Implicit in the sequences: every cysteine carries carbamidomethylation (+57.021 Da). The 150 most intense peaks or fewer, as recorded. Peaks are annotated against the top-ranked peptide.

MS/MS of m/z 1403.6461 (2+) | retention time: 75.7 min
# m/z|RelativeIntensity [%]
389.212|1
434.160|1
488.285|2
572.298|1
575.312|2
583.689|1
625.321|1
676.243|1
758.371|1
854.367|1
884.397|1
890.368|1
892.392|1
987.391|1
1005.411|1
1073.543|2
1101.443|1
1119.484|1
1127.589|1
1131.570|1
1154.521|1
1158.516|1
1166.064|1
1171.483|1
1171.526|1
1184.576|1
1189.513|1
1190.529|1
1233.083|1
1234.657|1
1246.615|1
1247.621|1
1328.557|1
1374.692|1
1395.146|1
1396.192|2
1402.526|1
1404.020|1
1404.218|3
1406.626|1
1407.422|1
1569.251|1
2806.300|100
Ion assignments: y4 = 389.212 | y5 +V = 488.285 | y6 +S = 575.312 | y10 = 1127.589 | y11 +G = 1184.576 | b6 = 676.243 | b8 +TL = 890.368 | b9 +D = 1005.411 | b11 +LA = 1189.513 | b9-18 = 987.391 | b10-17 = 1101.443 | b11-18 = 1171.526 | p-17^2+ = 1395.146 | p = 2806.300
Sequence: EDTSDQTLDLASSATSGYEFLSVNAGK (toss-up, 60%)
Observed mass: 2805.278 Da

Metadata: The sample material stems from Flavobacterium johnsoniae. Sample conditions: medium: CYE medium. Peptides were produced with trypsin as the protease. Note that the instrument was timsTOF Pro.